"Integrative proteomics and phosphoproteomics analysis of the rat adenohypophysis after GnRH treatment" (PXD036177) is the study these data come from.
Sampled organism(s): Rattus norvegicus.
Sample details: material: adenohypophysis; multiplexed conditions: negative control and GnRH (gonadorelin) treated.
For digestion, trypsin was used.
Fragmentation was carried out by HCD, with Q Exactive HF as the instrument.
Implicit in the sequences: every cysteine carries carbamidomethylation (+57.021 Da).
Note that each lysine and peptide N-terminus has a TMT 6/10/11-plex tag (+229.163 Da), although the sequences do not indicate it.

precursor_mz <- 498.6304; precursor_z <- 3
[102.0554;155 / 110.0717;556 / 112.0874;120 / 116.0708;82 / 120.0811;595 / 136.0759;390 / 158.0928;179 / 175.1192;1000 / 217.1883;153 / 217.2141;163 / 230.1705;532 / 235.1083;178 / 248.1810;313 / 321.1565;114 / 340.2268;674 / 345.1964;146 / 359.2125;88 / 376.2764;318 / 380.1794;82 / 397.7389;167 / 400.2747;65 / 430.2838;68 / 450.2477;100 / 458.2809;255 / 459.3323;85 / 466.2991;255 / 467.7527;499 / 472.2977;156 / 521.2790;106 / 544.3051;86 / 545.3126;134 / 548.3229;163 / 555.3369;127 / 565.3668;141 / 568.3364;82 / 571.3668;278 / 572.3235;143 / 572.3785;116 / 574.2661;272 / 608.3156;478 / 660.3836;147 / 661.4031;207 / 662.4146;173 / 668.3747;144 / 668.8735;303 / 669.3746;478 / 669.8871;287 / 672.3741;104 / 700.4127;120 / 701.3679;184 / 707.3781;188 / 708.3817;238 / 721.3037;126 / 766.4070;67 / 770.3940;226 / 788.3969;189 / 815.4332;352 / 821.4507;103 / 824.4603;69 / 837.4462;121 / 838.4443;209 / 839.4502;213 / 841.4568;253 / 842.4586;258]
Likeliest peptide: EIVEDFKR
Probability correct: 0.95
PTMs: only the fixed ones | Explained intensity: 34% | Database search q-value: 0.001 | Observed mass: 1492.869 Da | Order not shown by the fragments: F6-K7
Peaks accounted for:
[102.0554;155 = immonium E / 110.0717;556 = unassigned / 112.0874;120 = immonium R-NH3 / 116.0708;82 = unassigned / 120.0811;595 = immonium F / 136.0759;390 = unassigned / 158.0928;179 = y1-NH3 / 175.1192;1000 = y1 / 217.1883;153 = unassigned / 217.2141;163 = unassigned / 230.1705;532 = intact tag / 235.1083;178 = unassigned / 248.1810;313 = unassigned / 321.1565;114 = unassigned / 340.2268;674 = y3^2 / 345.1964;146 = unassigned / 359.2125;88 = b1 / 376.2764;318 = unassigned / 380.1794;82 = unassigned / 397.7389;167 = y4^2 / 400.2747;65 = unassigned / 430.2838;68 = unassigned / 450.2477;100 = unassigned / 458.2809;255 = unassigned / 459.3323;85 = unassigned / 466.2991;255 = unassigned / 467.7527;499 = unassigned / 472.2977;156 = b2 / 521.2790;106 = unassigned / 544.3051;86 = unassigned / 545.3126;134 = unassigned / 548.3229;163 = unassigned / 555.3369;127 = unassigned / 565.3668;141 = unassigned / 568.3364;82 = y7^2 / 571.3668;278 = b3 / 572.3235;143 = unassigned / 572.3785;116 = unassigned / 574.2661;272 = unassigned / 608.3156;478 = unassigned / 660.3836;147 = b7^2 / 661.4031;207 = unassigned / 662.4146;173 = y3-NH3 / 668.3747;144 = unassigned / 668.8735;303 = unassigned / 669.3746;478 = unassigned / 669.8871;287 = unassigned / 672.3741;104 = unassigned / 700.4127;120 = b4 / 701.3679;184 = unassigned / 707.3781;188 = unassigned / 708.3817;238 = unassigned / 721.3037;126 = unassigned / 766.4070;67 = unassigned / 770.3940;226 = unassigned / 788.3969;189 = unassigned / 815.4332;352 = b5 / 821.4507;103 = unassigned / 824.4603;69 = unassigned / 837.4462;121 = unassigned / 838.4443;209 = unassigned / 839.4502;213 = unassigned / 841.4568;253 = unassigned / 842.4586;258 = unassigned]